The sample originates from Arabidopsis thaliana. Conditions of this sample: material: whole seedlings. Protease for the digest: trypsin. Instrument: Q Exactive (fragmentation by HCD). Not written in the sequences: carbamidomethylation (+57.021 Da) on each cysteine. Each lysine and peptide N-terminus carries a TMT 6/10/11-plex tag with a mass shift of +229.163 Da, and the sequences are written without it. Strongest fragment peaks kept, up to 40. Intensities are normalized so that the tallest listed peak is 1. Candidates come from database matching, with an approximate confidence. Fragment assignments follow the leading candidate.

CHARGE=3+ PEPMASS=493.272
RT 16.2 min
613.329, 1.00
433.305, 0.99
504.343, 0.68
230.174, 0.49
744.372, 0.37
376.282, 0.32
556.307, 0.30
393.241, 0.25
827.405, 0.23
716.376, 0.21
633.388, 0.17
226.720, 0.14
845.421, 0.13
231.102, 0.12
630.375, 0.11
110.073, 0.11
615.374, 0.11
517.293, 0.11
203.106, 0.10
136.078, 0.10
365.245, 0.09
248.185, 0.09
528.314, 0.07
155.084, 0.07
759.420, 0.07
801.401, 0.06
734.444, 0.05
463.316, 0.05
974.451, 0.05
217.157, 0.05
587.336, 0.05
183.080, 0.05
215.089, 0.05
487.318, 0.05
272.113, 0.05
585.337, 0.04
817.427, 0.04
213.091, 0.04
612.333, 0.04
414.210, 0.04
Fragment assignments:
y1: 376.282
y2: 433.305
y2²⁺: 217.157
y3: 504.343
y4: 633.388
y5: 734.444
b1: 393.241
b2: 556.307
b3: 613.329
b4: 744.372
b5: 845.421
y3-NH3: 487.318
y4-H2O: 615.374
b5-H2O: 827.405
a1: 365.245
a2: 528.314
a3: 585.337
a4: 716.376
a5: 817.427
TE-CO internal: 203.106
TE-H2O internal: 213.091
TE internal: 231.102
immonium Y: 136.078
tag ion: 230.174
Match: YYGMTEAGK
Certainty: almost certain, 99%
Other candidates: n/a
Molecular formula: C61[13C]8H106N12[15N]2O19S
Intensity explained: 84%
Cleavages seen: 8 of 8
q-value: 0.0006
Taxon: Arabidopsis thaliana
Measured neutral mass: 1476.794 Da
Order taken from the database: none